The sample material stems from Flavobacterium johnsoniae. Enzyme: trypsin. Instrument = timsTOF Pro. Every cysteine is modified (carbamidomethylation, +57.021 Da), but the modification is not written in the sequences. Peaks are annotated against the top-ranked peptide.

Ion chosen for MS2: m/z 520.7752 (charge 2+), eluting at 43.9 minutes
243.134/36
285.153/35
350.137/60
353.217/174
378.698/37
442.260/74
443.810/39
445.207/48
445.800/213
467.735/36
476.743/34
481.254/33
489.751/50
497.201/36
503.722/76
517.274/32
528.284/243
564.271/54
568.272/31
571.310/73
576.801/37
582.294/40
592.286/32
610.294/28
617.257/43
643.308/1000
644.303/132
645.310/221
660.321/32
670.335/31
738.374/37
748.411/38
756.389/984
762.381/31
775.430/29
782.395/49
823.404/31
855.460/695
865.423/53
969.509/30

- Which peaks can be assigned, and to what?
  * 285.153 = b3
* 350.137 = int. DSF
* 378.698 = y6^2
* 476.743 = y8-17^2
* 497.201 = int. DSFF
* 528.284 = y4
* 582.294 = b6-18
* 643.308 = y5
* 738.374 = y6-18
* 756.389 = y6
* 855.460 = y7
* 969.509 = y8

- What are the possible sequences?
  ANVIDSFFK
Confidence: confident